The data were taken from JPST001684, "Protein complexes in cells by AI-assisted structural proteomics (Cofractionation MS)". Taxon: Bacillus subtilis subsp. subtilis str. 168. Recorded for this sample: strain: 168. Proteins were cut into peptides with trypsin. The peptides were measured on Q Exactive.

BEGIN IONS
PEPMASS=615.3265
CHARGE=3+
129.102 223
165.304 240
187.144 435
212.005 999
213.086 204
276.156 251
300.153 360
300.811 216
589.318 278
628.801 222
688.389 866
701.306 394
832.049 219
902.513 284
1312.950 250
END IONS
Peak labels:
- y2 +EK, 276.156
- y5 +EAI, 589.318
- y6 +V, 688.389
- y8 +TI, 902.513
- b7, 701.306
- y1-H2O, 129.102
- int(VEA), 300.153
Proposed peptides:
- LGSNEEALQTIVEAIEK | high
PTMs: none
Elemental formula: C79H134N20O30
Calculated monoisotopic mass: 1842.9575 Da
Precursor mass error: +0.1 ppm
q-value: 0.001
Protein: Enolase (eno, P37869)
Location: 212-228
Protein's organism: Bacillus subtilis